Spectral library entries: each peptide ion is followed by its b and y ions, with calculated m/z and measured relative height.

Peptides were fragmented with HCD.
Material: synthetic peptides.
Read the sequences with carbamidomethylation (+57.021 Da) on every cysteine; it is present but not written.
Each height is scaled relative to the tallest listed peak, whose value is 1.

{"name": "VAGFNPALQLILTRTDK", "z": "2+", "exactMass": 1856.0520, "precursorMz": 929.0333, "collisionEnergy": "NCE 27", "m_z": [147.113, 171.113, 228.134, 262.140, 363.187, 375.203, 489.246, 519.289, 586.298, 620.336, 684.914, 733.420, 741.936, 770.420, 815.470, 843.981, 846.504, 855.981, 879.499, 898.478, 959.588, 1011.562, 1087.647, 1124.646, 1200.731, 1271.768, 1368.821, 1482.864, 1494.879], "RelativeIntensity": [0.14, 0.10, 0.22, 0.07, 0.07, 0.09, 0.34, 0.15, 0.07, 0.21, 0.43, 0.41, 0.39, 0.13, 0.13, 0.46, 0.27, 0.07, 0.14, 0.14, 0.28, 0.06, 0.45, 0.09, 0.19, 0.11, 1.00, 0.17, 0.06], "label": ["y(1)", "b(2)", "b(3)", "y(2)", "y(3)", "b(4)", "b(5)", "y(4)", "b(6)", "y(5)", "y(12)++", "y(6)", "y(13)++", "b(8)", "y(14)++", "y(15)++", "y(7)", "b(16)++", "y(16)++", "b(9)", "y(8)", "b(10)", "y(9)", "b(11)", "y(10)", "y(11)", "y(12)", "y(13)", "b(14)"]}

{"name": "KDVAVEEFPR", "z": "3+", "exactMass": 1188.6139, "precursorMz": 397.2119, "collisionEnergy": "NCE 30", "m_z": [136.589, 175.119, 210.124, 244.129, 272.172, 343.198, 414.235, 419.240, 513.303, 548.283, 642.346, 677.325, 771.388], "RelativeIntensity": [0.09, 0.43, 0.10, 0.27, 0.89, 0.25, 1.00, 0.66, 0.56, 0.83, 0.16, 0.51, 0.10], "label": ["y(2)++", "y(1)", "y(3)++", "b(2)", "y(2)", "b(3)", "b(4)", "y(3)", "b(5)", "y(4)", "b(6)", "y(5)", "b(7)"]}

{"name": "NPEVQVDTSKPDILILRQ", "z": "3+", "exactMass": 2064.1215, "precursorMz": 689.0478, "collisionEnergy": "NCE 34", "m_z": [147.076, 212.103, 265.176, 303.178, 321.719, 341.146, 378.261, 416.262, 440.214, 484.300, 529.346, 548.348, 568.273, 591.864, 642.430, 667.341, 699.901, 749.435, 755.514, 782.368, 813.465, 862.999, 870.541, 883.416, 927.520, 967.594, 976.047, 1095.688, 1182.720, 1283.768, 1398.795, 1497.864, 1625.922], "RelativeIntensity": [0.10, 0.46, 0.01, 0.08, 0.01, 0.39, 0.01, 0.19, 0.11, 0.13, 0.25, 0.08, 0.05, 0.02, 0.25, 0.02, 0.15, 0.20, 0.26, 0.01, 0.13, 0.14, 0.11, 0.01, 0.05, 1.00, 0.01, 0.06, 0.07, 0.05, 0.08, 0.03, 0.01], "label": ["y(1)", "b(2)", "y(4)++", "y(2)", "y(5)++", "b(3)", "y(6)++", "y(3)", "b(4)", "y(8)++", "y(4)", "y(9)++", "b(5)", "y(10)++", "y(5)", "b(6)", "y(12)++", "y(13)++", "y(6)", "b(7)", "y(14)++", "y(15)++", "y(7)", "b(8)", "y(16)++", "y(8)", "y(17)++", "y(9)", "y(10)", "y(11)", "y(12)", "y(13)", "y(14)"]}

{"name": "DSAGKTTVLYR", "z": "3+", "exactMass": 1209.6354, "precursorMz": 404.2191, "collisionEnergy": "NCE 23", "m_z": [175.119, 203.066, 226.137, 274.103, 275.671, 331.161, 338.182, 380.695, 440.766, 451.266, 469.277, 504.795, 548.311, 550.335, 560.267, 651.382, 661.315, 752.430, 760.384], "RelativeIntensity": [0.04, 0.20, 0.09, 0.01, 0.03, 0.01, 0.31, 0.01, 0.06, 0.75, 0.34, 1.00, 0.51, 0.15, 0.03, 0.10, 0.19, 0.18, 0.07], "label": ["y(1)", "b(2)", "y(3)++", "b(3)", "y(4)++", "b(7)++", "y(2)", "b(8)++", "y(7)++", "y(3)", "y(8)++", "y(9)++", "y(10)++", "y(4)", "b(6)", "y(5)", "b(7)", "y(6)", "b(8)"]}

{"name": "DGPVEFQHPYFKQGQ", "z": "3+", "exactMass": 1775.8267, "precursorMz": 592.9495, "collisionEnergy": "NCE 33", "m_z": [147.076, 173.056, 204.098, 270.108, 332.156, 369.177, 434.222, 460.251, 498.219, 502.751, 566.780, 607.320, 640.315, 704.836, 754.370, 770.383, 802.896, 867.436, 1004.495], "RelativeIntensity": [0.72, 0.11, 0.18, 0.31, 0.12, 0.05, 0.41, 0.24, 0.03, 0.29, 0.06, 0.27, 0.30, 0.83, 0.52, 0.21, 0.10, 1.00, 0.13], "label": ["y(1)", "b(2)", "y(2)", "b(3)", "y(3)", "b(4)", "y(7)++", "y(4)", "b(5)", "y(8)++", "y(9)++", "y(5)", "y(10)++", "y(11)++", "y(12)++", "y(6)", "y(13)++", "y(7)", "y(8)"]}

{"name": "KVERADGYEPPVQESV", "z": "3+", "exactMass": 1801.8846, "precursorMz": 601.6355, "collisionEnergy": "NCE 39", "m_z": [118.086, 205.118, 228.171, 334.161, 350.193, 378.704, 460.235, 513.314, 524.757, 573.283, 584.352, 621.809, 658.341, 671.344, 699.378, 735.373, 755.393, 756.400, 799.894, 919.463, 1048.506, 1145.559, 1341.680], "RelativeIntensity": [0.25, 0.39, 0.01, 0.02, 0.02, 0.01, 0.15, 0.02, 0.61, 1.00, 0.01, 0.27, 0.01, 0.11, 0.11, 0.05, 0.03, 0.07, 0.01, 0.12, 0.47, 0.05, 0.02], "label": ["y(1)", "y(2)", "b(2)", "y(3)", "b(6)++", "b(7)++", "b(8)++", "b(4)", "b(9)++", "b(10)++", "b(5)", "b(11)++", "y(6)", "b(12)++", "b(6)", "b(13)++", "y(7)", "b(7)", "b(14)++", "b(8)", "b(9)", "b(10)", "b(12)"]}

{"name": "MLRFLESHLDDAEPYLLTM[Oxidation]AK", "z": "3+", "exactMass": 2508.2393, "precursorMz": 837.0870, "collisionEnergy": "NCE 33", "m_z": [147.113, 201.120, 218.150, 245.132, 331.196, 365.185, 401.233, 466.233, 476.762, 507.763, 548.301, 564.305, 579.317, 621.819, 661.385, 679.332, 692.401, 714.851, 779.372, 790.428, 827.898, 855.464, 877.460, 909.430, 952.517, 965.972, 1014.519, 1022.514, 1081.560, 1127.603, 1152.597, 1242.630, 1267.624, 1357.657, 1382.651, 1557.737], "RelativeIntensity": [0.11, 0.02, 0.10, 0.02, 0.02, 0.13, 0.08, 0.26, 0.12, 0.51, 0.02, 0.22, 0.14, 0.45, 0.08, 1.00, 0.14, 0.45, 0.74, 0.42, 0.16, 0.09, 0.60, 0.20, 0.50, 0.11, 0.26, 0.05, 0.06, 0.04, 0.08, 0.05, 0.03, 0.04, 0.07, 0.11], "label": ["y(1)", "b(3)++", "y(2)", "b(2)", "b(5)++", "y(3)", "b(3)", "y(4)", "y(8)++", "b(8)++", "b(4)", "b(9)++", "y(5)", "b(10)++", "b(5)", "b(11)++", "y(6)", "b(12)++", "b(13)++", "b(6)", "b(14)++", "y(7)", "b(7)", "b(15)++", "y(8)", "b(16)++", "b(8)", "b(17)++", "y(9)", "b(9)", "y(10)", "b(10)", "y(11)", "b(11)", "y(12)", "b(13)"]}

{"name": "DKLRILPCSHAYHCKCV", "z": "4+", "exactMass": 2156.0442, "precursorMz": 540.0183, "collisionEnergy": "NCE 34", "m_z": [118.086, 136.075, 235.105, 244.129, 247.166, 257.161, 278.117, 313.703, 352.154, 370.245, 406.212, 407.557, 418.771, 431.236, 433.686, 469.205, 473.530, 498.787, 513.314, 531.277, 537.734, 542.303, 566.242, 581.250, 584.620, 610.832, 626.398, 627.319, 638.648, 646.351, 661.265, 680.662, 681.346, 703.301, 709.792, 727.882, 739.482, 796.412, 866.365, 937.402, 1161.493], "RelativeIntensity": [1.00, 0.53, 0.06, 0.21, 0.03, 0.45, 0.81, 0.33, 0.14, 0.42, 0.22, 0.12, 0.19, 0.11, 0.07, 0.11, 0.30, 0.09, 0.41, 0.41, 0.11, 0.07, 0.23, 0.14, 0.05, 0.16, 0.33, 0.18, 0.42, 0.18, 0.23, 0.05, 0.14, 0.19, 0.75, 0.07, 0.22, 0.08, 0.10, 0.07, 0.04], "label": ["y(1)", "immonium Y", "y(5)+++", "b(2)", "b(6)+++", "b(4)++", "y(2)", "b(5)++", "y(5)++", "b(6)++", "y(3)", "b(10)+++", "b(7)++", "b(11)+++", "y(6)++", "y(7)++", "y(11)+++", "b(8)++", "b(4)", "b(13)+++", "y(8)++", "b(9)++", "y(4)", "y(9)++", "b(14)+++", "b(10)++", "b(5)", "b(15)+++", "y(15)+++", "b(11)++", "y(10)++", "b(16)+++", "y(16)+++", "y(5)", "y(11)++", "b(12)++", "b(6)", "b(13)++", "y(6)", "y(7)", "y(9)"]}

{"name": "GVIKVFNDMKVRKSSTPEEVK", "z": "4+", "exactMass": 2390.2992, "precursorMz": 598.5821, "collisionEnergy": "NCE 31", "m_z": [147.113, 157.097, 246.181, 270.181, 301.163, 375.224, 398.276, 463.267, 463.268, 497.345, 506.948, 545.291, 580.817, 583.305, 597.670, 601.319, 630.021, 630.351, 632.328, 644.413, 665.351, 673.035, 694.398, 694.399, 702.367, 708.049, 716.049, 745.744, 749.072, 759.919, 817.433, 873.483, 874.454, 876.431, 896.001, 947.988, 997.522, 1004.523, 1004.526], "RelativeIntensity": [0.88, 0.28, 1.00, 0.10, 0.12, 0.16, 0.05, 0.05, 0.05, 0.17, 0.72, 0.06, 0.08, 0.09, 0.17, 0.31, 0.04, 0.39, 0.21, 0.10, 0.58, 0.18, 0.49, 0.49, 0.25, 0.75, 0.50, 0.53, 0.12, 0.30, 0.10, 0.36, 0.35, 0.07, 0.07, 0.27, 0.20, 0.07, 0.07], "label": ["y(1)", "b(2)", "y(2)", "b(3)", "y(5)++", "y(3)", "b(4)", "b(12)+++", "y(12)+++", "b(5)", "y(13)+++", "y(14)+++", "y(10)++", "y(15)+++", "b(16)+++", "y(5)", "b(17)+++", "y(11)++", "y(16)+++", "b(6)", "y(17)+++", "b(18)+++", "b(12)++", "y(12)++", "y(6)", "y(18)+++", "b(19)+++", "y(19)+++", "b(20)+++", "y(13)++", "y(14)++", "b(8)", "y(15)++", "y(8)", "b(16)++", "y(16)++", "y(17)++", "b(9)", "y(9)"]}

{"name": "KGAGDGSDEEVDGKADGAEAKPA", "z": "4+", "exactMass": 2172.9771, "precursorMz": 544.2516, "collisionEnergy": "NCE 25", "m_z": [186.124, 187.108, 243.619, 257.161, 258.145, 287.135, 293.663, 314.182, 315.203, 322.174, 344.648, 379.688, 386.240, 409.170, 410.210, 429.209, 453.225, 473.691, 479.254, 486.231, 496.239, 507.764, 515.282, 523.225, 565.278, 573.263, 580.739, 614.812, 643.341, 679.333, 688.290, 708.815, 743.855, 758.368, 766.329, 794.840, 801.368, 817.332, 829.405, 830.358, 946.375, 1045.443, 1160.470], "RelativeIntensity": [0.02, 0.36, 0.01, 0.02, 0.01, 0.01, 0.02, 0.01, 0.04, 0.01, 0.03, 0.01, 0.10, 0.10, 0.13, 0.06, 0.01, 0.14, 0.02, 0.05, 0.01, 0.27, 0.14, 0.04, 1.00, 0.15, 0.01, 0.72, 0.04, 0.28, 0.32, 0.01, 0.05, 0.02, 0.02, 0.07, 0.01, 0.27, 0.03, 0.03, 0.35, 0.01, 0.01], "label": ["b(2)", "y(2)", "b(6)++", "b(3)", "y(5)++", "b(7)++", "y(6)++", "b(4)", "y(3)", "y(7)++", "b(8)++", "y(8)++", "y(4)", "b(9)++", "y(13)+++", "b(5)", "y(14)+++", "b(10)++", "y(10)++", "b(6)", "y(15)+++", "y(11)++", "y(5)", "b(11)++", "y(12)++", "b(7)", "b(12)++", "y(13)++", "y(7)", "y(14)++", "b(8)", "b(15)++", "y(15)++", "y(8)", "b(16)++", "b(17)++", "y(16)++", "b(9)", "y(9)", "b(18)++", "b(10)", "b(11)", "b(12)"]}

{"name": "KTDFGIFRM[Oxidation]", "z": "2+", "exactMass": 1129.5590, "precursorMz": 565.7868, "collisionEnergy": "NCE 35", "m_z": [166.053, 230.150, 320.168, 322.154, 345.177, 393.702, 451.215, 483.264, 501.739, 549.267, 582.307, 639.328, 662.351, 786.397, 809.419, 901.424, 965.520, 1002.471], "RelativeIntensity": [0.16, 0.38, 0.01, 0.10, 0.48, 0.04, 0.04, 0.19, 0.02, 0.05, 0.15, 0.85, 0.10, 0.82, 0.11, 0.91, 0.02, 1.00], "label": ["y(1)", "b(2)", "y(5)++", "y(2)", "b(3)", "y(6)++", "y(7)++", "b(8)++", "y(8)++", "b(5)", "y(4)", "y(5)", "b(6)", "y(6)", "b(7)", "y(7)", "b(8)", "y(8)"]}

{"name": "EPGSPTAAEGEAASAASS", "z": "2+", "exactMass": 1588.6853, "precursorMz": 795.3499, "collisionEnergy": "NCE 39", "m_z": [106.050, 193.082, 227.103, 371.156, 640.294, 711.331, 840.373, 879.369, 897.395, 1026.438, 1097.475], "RelativeIntensity": [0.32, 0.85, 0.25, 0.23, 0.28, 0.53, 0.65, 0.24, 0.55, 1.00, 0.20], "label": ["y(1)", "y(2)", "b(2)", "b(4)", "b(7)", "b(8)", "b(9)", "y(10)", "b(10)", "b(11)", "b(12)"]}

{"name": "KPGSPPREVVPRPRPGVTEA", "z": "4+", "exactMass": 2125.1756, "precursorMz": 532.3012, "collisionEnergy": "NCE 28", "m_z": [219.098, 226.155, 360.711, 434.254, 524.301, 540.301, 586.332, 615.343, 634.350, 639.370, 666.701, 679.717, 703.891, 826.442], "RelativeIntensity": [0.01, 0.01, 0.01, 0.01, 0.01, 0.01, 0.01, 0.01, 0.10, 0.01, 1.00, 0.01, 0.01, 0.01], "label": ["y(2)", "b(2)", "b(7)++", "b(12)+++", "b(10)++", "y(10)++", "y(16)+++", "y(17)+++", "y(18)+++", "y(12)++", "y(19)+++", "b(19)+++", "y(13)++", "y(8)"]}